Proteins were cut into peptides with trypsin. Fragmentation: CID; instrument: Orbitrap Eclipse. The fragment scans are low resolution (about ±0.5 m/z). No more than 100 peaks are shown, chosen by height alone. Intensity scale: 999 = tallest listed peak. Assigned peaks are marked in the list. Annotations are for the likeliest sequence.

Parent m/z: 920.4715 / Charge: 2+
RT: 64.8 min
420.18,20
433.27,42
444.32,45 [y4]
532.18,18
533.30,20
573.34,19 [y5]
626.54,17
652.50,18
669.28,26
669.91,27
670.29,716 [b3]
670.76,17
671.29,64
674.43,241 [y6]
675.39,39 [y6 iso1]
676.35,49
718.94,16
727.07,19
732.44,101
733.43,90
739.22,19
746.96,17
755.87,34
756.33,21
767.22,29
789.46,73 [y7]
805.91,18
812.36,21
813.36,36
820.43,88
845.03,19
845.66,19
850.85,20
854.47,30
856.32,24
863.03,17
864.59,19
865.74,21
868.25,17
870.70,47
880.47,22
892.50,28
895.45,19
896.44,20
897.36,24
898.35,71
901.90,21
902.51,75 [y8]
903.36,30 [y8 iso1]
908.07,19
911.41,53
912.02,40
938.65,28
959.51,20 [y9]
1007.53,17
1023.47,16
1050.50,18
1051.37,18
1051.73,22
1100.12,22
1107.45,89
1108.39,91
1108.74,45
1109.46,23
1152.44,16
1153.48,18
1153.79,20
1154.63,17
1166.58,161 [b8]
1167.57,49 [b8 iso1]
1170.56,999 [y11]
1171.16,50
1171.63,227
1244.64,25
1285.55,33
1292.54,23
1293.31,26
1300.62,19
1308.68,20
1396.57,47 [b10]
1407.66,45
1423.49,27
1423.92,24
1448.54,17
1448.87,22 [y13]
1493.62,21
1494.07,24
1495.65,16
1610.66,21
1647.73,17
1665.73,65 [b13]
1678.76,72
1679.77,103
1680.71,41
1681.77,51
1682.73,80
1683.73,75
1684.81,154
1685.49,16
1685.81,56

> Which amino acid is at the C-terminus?
Arginine, written R.

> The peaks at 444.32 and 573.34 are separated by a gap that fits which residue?
Gap of 129.02 observed, consistent with residue mass 129.04 for glutamate (E).

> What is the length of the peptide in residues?
14 residues.

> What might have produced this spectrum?
[TMTpro]-SYDPNGLDTEGLVR
Probability: 99%

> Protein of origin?
Phytase-like domain-containing protein (KY5_0552, A0A291Q1F8), residues 179 to 192.

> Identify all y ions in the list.
y4, y5, y6, y7, y8, y9, y11 and y13.

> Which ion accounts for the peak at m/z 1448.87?
Ion: y13. m/z: 1448.87. Corresponds to the last 13 residues (YDPNGLDTEGLVR), charge 1+.